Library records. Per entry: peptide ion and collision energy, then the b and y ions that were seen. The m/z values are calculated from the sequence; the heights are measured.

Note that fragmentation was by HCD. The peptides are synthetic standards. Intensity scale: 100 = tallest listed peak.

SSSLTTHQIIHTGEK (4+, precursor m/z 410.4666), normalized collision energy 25
[147.1128, 19.5] [y1]
[175.0713, 35.4] [b2]
[422.2263, 19.6] [y11^3]
[434.2245, 16.6] [y4]
[459.9210, 19.3] [y12^3]
[463.2587, 6.0] [y8^2]
[488.9317, 55.7] [y13^3]
[517.9424, 8.6] [y14^3]
[531.7881, 40.3] [y9^2]
[571.2834, 18.7] [y5]
[582.3120, 28.8] [y10^2]
[632.8359, 100.0] [y11^2]
[684.3675, 12.4] [y6]
[689.3779, 19.4] [y12^2]
[797.4516, 4.8] [y7]
[925.5101, 5.6] [y8]

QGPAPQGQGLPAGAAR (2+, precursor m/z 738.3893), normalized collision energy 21
[175.1190, 4.1] [y1]
[186.0873, 0.7] [b2]
[246.1561, 7.7] [y2]
[283.1401, 2.7] [b3]
[317.1932, 1.8] [y3]
[354.1772, 22.6] [b4]
[374.2146, 8.2] [y4]
[445.2518, 1.9] [y5]
[451.2299, 3.7] [b5]
[542.3045, 83.4] [y6]
[561.8044, 100.0] [y12^2]
[579.2885, 6.5] [b6]
[636.3100, 3.2] [b7]
[645.8493, 40.7] [y14^2]
[655.3886, 4.3] [y7]
[674.3600, 10.7] [y15^2]
[712.4100, 26.6] [y8]
[764.3686, 4.6] [b8]
[840.4686, 4.8] [y9]
[897.4901, 21.4] [y10]
[934.4741, 14.5] [b10]
[1025.5487, 3.1] [y11]
[1102.5640, 0.8] [b12]
[1122.6014, 39.1] [y12]
[1193.6385, 0.8] [y13]
[1230.6226, 1.8] [b14]
[1301.6597, 1.8] [b15]

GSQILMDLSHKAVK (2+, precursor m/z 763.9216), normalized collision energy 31
[145.0608, 5.2] [b2]
[147.1128, 18.6] [y1]
[246.1812, 15.3] [y2]
[273.1194, 100.0] [b3]
[317.2183, 21.5] [y3]
[386.2034, 67.6] [b4]
[445.3133, 14.9] [y4]
[499.2875, 22.4] [b5]
[514.7815, 3.7] [y9^2]
[571.3235, 14.8] [y10^2]
[582.3722, 15.7] [y5]
[605.8161, 1.6] [b11^2]
[627.8655, 16.3] [y11^2]
[630.3279, 7.1] [b6]
[641.3347, 17.1] [b12^2]
[669.4042, 24.5] [y6]
[690.8688, 16.2] [b13^2]
[691.8948, 9.7] [y12^2]
[745.3549, 6.4] [b7]
[782.4883, 33.1] [y7]
[858.4390, 2.1] [b8]
[897.5153, 54.8] [y8]
[945.4710, 1.3] [b9]
[1028.5558, 99.3] [y9]
[1082.5299, 2.0] [b10]
[1141.6398, 94.1] [y10]
[1210.6249, 8.4] [b11]
[1254.7239, 24.2] [y11]
[1281.6620, 7.4] [b12]
[1380.7303, 7.0] [b13]

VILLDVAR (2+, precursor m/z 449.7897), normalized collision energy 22
[175.1190, 2.8] [y1]
[213.1598, 43.4] [b2]
[326.2438, 13.0] [b3]
[343.7134, 8.8] [y6^2]
[345.2245, 3.9] [y3]
[400.2554, 3.5] [y7^2]
[439.3279, 1.9] [b4]
[460.2514, 17.3] [y4]
[573.3355, 29.9] [y5]
[686.4196, 100.0] [y6]
[799.5036, 4.3] [y7]

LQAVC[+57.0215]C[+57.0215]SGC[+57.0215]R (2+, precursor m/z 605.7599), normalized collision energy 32
[175.1190, 8.6] [y1]
[242.1499, 43.8] [b2]
[313.1870, 28.7] [b3]
[392.1711, 3.6] [y3]
[400.1358, 7.1] [y6^2]
[412.2554, 1.4] [b4]
[479.2031, 8.0] [y4]
[485.1886, 1.3] [y8^2]
[639.2338, 15.9] [y5]
[799.2644, 55.4] [y6]
[898.3328, 33.2] [y7]
[969.3699, 100.0] [y8]
[1097.4285, 3.7] [y9]